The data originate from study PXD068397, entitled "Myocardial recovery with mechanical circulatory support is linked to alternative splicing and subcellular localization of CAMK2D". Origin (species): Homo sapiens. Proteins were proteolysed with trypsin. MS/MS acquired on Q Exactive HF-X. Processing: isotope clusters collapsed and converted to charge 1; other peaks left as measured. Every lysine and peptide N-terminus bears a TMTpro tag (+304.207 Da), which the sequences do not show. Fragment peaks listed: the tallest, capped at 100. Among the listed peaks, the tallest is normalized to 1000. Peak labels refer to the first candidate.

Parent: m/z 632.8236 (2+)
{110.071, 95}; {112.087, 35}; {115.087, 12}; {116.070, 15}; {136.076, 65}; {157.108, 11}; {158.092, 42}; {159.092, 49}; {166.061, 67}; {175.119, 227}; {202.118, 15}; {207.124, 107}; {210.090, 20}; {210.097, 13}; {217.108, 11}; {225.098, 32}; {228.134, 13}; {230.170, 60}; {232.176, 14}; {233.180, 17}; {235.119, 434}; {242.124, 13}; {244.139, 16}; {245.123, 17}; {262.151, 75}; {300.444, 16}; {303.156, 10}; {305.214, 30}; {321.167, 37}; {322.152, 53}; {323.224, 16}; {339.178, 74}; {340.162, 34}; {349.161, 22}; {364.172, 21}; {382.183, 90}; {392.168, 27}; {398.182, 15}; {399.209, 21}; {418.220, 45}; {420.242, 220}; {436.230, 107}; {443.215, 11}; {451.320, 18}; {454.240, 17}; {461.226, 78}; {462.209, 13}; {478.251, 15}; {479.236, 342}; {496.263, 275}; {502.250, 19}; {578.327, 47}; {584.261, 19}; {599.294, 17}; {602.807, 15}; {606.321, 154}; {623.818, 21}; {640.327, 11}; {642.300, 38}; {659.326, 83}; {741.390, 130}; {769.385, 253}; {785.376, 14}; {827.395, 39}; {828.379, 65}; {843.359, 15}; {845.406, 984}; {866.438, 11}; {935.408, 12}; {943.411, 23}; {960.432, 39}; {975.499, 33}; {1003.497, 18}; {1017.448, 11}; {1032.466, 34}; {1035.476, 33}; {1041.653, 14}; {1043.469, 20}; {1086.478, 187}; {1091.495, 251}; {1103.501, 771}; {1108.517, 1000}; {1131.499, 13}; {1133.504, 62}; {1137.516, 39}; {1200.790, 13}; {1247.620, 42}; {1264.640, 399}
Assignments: 175.119: y1, 262.151: y2, 399.209: y3, 496.263: y4, 659.326: y5, 845.406: y6, 420.242: b1, 606.321: b2, 769.385: b3, 866.438: b4, 1003.497: b5, 502.250: b5(2+), 157.108: y1-H2O, 158.092: y1-NH3, 244.139: y2-H2O, 245.123: y2-NH3, 382.183: y3-NH3, 478.251: y4-H2O, 479.236: y4-NH3, 642.300: y5-NH3, 827.395: y6-H2O, 828.379: y6-NH3, 578.327: a2, 741.390: a3, 975.499: a5, 623.818: precursor-H2O(2+), 1264.640: precursor, 207.124: internal-PH-CO, 225.098: internal-HS, 235.119: internal-PH, 322.152: internal-PHS, 398.182: internal-YPH, 584.261: internal-WYPH, 110.071: immonium H, 112.087: immonium R-NH3, 136.076: immonium Y, 159.092: immonium W, 305.214: intact tag
Call: DWYPHSR
Confidence: high
PTMs: only the fixed ones
Chemical formula: C52[13C]7H82N14[15N]2O15
Theoretical neutral mass: 1263.6321 Da
Precursor mass error: +0.4 ppm
Share of listed intensity explained: 57%
Backbone bonds with an ion: 6 of 6
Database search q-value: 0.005
From protein: Heat shock protein beta-1 (HSPB1, P04792)
Organism: Homo sapiens
Measured neutral mass: 1263.633 Da
Order taken from the database: none